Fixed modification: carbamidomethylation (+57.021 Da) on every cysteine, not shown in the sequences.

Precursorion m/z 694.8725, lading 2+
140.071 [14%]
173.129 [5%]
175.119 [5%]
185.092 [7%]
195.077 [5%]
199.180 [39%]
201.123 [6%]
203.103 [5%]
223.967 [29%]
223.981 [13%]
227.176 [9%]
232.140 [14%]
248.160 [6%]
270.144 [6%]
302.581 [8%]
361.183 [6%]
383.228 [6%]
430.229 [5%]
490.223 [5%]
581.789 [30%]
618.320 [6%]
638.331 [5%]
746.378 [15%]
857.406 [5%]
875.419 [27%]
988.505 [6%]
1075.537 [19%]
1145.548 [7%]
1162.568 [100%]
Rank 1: IISSIEQKEEGR
P(correct): 0.99
Monoisotopic mass: 1387.7307 Da
Error: -0.2 ppm
Intensity explained: 77%
Bonds covered: 11 of 11
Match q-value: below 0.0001
Source protein: 14-3-3-like protein E (KK1_019704, A0A151TDK8)
Species: Cajanus cajan
Precursor neutral mass: 1387.730 Da
Ions assigned:
173.129: int IS-28
175.119: y1
199.180: a2
201.123: int IS
227.176: b2
232.140: y2
361.183: y3
383.228: b4-18
490.223: y4
581.789: y10^2
618.320: y5
638.331: y11^2
746.378: y6
857.406: y7-18
875.419: y7
988.505: y8
1075.537: y9
1145.548: y10-17
1162.568: y10

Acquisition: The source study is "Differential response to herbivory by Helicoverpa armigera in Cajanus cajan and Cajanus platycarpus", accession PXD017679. Sample species: Cajanus cajan. The sample: material: leaf. The proteins underwent trypsin digestion. Instrument: Q Exactive HF.